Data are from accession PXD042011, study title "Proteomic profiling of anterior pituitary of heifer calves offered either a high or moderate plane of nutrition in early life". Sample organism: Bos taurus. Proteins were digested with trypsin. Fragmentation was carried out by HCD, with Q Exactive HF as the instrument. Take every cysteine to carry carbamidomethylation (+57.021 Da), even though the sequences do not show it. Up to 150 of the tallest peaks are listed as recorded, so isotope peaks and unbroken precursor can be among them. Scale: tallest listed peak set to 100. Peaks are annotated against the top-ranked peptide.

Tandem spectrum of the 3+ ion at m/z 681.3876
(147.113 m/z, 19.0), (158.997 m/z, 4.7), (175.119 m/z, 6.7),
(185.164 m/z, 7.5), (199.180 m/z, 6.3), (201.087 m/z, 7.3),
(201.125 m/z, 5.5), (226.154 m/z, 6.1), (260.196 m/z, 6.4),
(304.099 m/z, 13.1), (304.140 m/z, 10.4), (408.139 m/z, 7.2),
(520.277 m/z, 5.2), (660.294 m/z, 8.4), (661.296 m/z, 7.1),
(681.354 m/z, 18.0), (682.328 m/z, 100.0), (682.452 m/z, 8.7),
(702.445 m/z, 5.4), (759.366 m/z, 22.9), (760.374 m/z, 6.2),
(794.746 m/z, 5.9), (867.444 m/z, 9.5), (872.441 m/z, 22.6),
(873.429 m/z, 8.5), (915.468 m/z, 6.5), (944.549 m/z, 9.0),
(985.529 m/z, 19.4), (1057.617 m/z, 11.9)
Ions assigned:
y1 +K 147.113
y2 +I 260.196
y8 944.549
y9 +I 1057.617
b6 660.294
b7 +V 759.366
b8 +L 872.441
b9 +I 985.529
EA internal 201.087
b6 isotope 661.296
b7 isotope 760.374
Possible identities:
* RTTGDEVLIIQDKLEAIK	high, 90%
Mods: none
Formula: C89H156N24O30
Calculated monoisotopic mass: 2041.1419 Da
Error: -0.5 ppm
Intensity explained: 37%
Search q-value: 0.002
Source protein: Dystonin (DST, A0AAA9SCC2)
Position in protein: 5762-5779
Organism: Bos taurus
Precursor neutral mass: 2041.141 Da
Stretches of unproven order: R1-E6, Q11-A16